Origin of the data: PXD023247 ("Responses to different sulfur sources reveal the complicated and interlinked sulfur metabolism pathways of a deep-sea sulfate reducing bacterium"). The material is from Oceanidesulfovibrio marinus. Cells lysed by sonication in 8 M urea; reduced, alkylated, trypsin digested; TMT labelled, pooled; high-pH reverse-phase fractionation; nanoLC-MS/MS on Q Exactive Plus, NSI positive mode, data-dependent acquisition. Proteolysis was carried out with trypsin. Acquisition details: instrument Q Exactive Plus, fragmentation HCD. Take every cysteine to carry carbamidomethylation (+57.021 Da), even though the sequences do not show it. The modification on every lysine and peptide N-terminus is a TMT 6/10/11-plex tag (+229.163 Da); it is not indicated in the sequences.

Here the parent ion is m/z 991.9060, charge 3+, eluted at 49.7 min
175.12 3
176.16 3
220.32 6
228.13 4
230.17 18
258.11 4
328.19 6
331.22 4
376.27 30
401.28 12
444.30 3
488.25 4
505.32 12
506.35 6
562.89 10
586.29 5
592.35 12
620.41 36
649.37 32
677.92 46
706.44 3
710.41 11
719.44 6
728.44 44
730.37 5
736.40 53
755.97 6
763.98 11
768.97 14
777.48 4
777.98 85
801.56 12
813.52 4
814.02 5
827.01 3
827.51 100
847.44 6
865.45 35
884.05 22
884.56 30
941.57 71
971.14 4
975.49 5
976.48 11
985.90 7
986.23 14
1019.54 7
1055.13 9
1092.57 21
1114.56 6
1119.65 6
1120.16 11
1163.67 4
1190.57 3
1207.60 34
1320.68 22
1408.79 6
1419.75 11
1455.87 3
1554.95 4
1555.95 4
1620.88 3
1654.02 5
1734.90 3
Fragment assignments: {"y1 +K": 376.27, "y2 +E": 505.32, "y3 +S": 592.35, "y4 +G": 649.37, "y5 +S": 736.40, "y6 +E": 865.45, "y8 +VQ": 1092.57, "y9 +D": 1207.60, "y10 +I": 1320.68, "y11 +V": 1419.75, "y14 +DTV": 1734.90, "b1 +T": 331.22, "b2 +L": 444.30, "b3 +K": 801.56, "b3 2+": 401.28, "b5 2+ +PL": 506.35, "b6 2+ +L": 562.89, "b7 2+ +D": 620.41, "b8 2+ +D": 677.92, "b9 +T": 1455.87, "b9 2+": 728.44, "b10 +V": 1554.95, "b10 2+": 777.98, "b11 +V": 1654.02, "b11 2+": 827.51, "b12 2+ +I": 884.05, "b13 2+ +D": 941.57, "b15 2+ +VQ": 1055.13, "b16 2+ +E": 1119.65, "y6-H2O": 847.44, "y7-H2O": 975.49, "y7-NH3": 976.48, "y7-H2O 2+": 488.25, "y9-NH3": 1190.57, "b9-H2O 2+": 719.44, "b10-H2O 2+": 768.97, "p-H2O 3+": 985.90, "p-NH3 3+": 986.23, "int. VQ": 228.13, "int. QE": 258.11, "int. VID": 328.19, "whole tag": 230.17, "b12 2+ isotope": 884.56, "b16 2+ isotope": 1120.16, "b10 isotope": 1555.95}
Putative peptide: TLKPLLDDTVVIDVQESGSEK [almost certain]
Modified residues: only the fixed ones; Molecular formula: C123[13C]12H228N27[15N]3O43; Calculated mass: 2972.6890 Da; Share of listed intensity explained: 90%; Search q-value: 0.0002; Source protein: Rhodanese-like domain-containing protein (DQK91_14105, A0A6P1ZFZ2); Order taken from the database: P4-L5, V14-Q15